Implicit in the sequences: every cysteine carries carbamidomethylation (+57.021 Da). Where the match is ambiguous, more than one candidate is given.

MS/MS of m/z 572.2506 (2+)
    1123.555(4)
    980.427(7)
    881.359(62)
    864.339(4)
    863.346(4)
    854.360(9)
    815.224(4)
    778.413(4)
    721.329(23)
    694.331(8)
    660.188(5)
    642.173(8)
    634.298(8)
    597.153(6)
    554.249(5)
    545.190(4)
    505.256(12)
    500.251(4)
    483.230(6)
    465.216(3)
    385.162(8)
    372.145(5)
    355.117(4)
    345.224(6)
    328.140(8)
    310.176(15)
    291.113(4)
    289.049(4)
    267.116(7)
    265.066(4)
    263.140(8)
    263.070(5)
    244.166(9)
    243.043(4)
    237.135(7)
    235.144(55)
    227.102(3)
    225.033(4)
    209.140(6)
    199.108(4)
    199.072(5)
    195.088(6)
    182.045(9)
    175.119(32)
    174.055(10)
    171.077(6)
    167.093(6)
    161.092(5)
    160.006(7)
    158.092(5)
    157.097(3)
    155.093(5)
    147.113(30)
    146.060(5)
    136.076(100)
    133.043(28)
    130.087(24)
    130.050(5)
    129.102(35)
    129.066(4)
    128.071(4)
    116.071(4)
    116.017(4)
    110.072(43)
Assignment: YVCSECGIR
Confidence: 0.99
Backbone bonds with an ion: 7 of 8; Precursor neutral mass: 1142.487 Da; Order not fixed by the main ion series: G7-I8
Identified fragments: immonium C(cam) 133.043 | immonium Y 136.076 | y1-NH3 158.092 | y1 175.119 | a2 235.144 | b2 263.140 | y3 345.224 | y4 505.256 | y5 634.298 | y6 721.329 | y7-H2O 863.346 | y7-NH3 864.339 | y7 881.359 | y8 980.427

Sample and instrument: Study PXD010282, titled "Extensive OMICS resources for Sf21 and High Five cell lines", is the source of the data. Species in the dataset: Spodoptera frugiperda and Trichoplusia ni. Recorded for this sample: strain: Sf21; material: cells; extract: tryptic peptides, high pH reversed-phase prefractionated; method: MaxQuant Andromeda peak list, HCD FTMS. Enzyme: trypsin. Fragments with a clear isotope pattern were recalculated as singly charged ions.